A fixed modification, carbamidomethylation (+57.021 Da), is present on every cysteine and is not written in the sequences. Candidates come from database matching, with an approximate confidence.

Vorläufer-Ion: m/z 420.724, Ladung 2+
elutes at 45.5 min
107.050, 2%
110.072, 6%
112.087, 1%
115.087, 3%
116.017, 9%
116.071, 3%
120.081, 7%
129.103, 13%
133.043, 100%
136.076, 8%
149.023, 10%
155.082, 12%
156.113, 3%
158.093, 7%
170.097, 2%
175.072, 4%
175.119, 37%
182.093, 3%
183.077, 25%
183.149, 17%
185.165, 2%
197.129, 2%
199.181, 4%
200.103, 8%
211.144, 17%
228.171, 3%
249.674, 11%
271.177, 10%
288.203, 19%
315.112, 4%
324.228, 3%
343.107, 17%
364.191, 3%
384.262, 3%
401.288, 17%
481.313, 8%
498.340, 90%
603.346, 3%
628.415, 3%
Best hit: (-17.03)-QACPLIR (confidence 99%)
Calculated monoisotopic mass: 839.4324 Da | Explained intensity: 80% | Bond coverage: 5 of 6 | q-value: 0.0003
What each peak is:
112.09 R-17 immonium
133.04 C(cam) immonium
155.08 a2
158.09 y1-17
175.12 y1
183.08 b2
183.15 int(PL-28)
211.14 int(PL)
249.67 y4^2
271.18 y2-17
288.20 y2
315.11 a3
324.23 int(PLI)
343.11 b3
384.26 y3-17
401.29 y3
481.31 y4-17
498.34 y4

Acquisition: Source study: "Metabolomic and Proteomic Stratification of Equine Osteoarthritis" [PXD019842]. The sample derives from Equus caballus. Conditions of this sample: material: synovial fluid; extract: ProteoMiner depleted. Protease for the digest: trypsin. Which instrument? Q Exactive.